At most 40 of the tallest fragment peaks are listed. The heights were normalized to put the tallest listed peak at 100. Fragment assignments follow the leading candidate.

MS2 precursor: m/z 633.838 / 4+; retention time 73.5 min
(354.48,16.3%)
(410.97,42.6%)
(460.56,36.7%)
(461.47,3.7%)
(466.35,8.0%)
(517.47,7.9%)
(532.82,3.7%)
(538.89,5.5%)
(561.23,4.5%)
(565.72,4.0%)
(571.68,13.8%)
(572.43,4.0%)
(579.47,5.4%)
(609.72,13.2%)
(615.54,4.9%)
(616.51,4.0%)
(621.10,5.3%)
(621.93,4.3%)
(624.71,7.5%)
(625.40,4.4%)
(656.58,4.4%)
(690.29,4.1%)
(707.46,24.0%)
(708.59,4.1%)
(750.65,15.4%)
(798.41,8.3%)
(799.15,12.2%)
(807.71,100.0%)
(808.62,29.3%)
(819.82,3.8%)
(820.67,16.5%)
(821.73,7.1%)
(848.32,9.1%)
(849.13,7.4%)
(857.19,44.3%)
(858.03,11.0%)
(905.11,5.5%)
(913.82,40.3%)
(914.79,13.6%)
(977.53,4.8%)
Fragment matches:
807.71 → y13²⁺
857.19 → y14²⁺
410.97 → b7²⁺
913.82 → y15²⁺
460.56 → b8²⁺
707.46 → b6
820.67 → b7
354.48 → b6²⁺
750.65 → y12²⁺
571.68 → y14³⁺ or y4
609.72 → y15³⁺
799.15 → b14-H2O²⁺ or y13-NH3²⁺
798.41 → y13-H2O²⁺
466.35 → b4
517.47 → b9²⁺
821.73 → b7 M+1
579.47 → b5
977.53 → y16²⁺
656.58 → y10²⁺
708.59 → b6 M+1
Proposed peptide: RPLVLQLVNSTTEYAEFLHC[Propionamide]K
Conf.: likely, 65%

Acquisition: Source species: Mus musculus. Recorded for this sample: run type: fraction series; material: brain; extract: whole proteome, in-gel tryptic digest; fraction: 5. Digestion: trypsin. Note that the data were acquired on LTQ Orbitrap with CID fragmentation. Expect fragment mass errors of up to 0.5 m/z.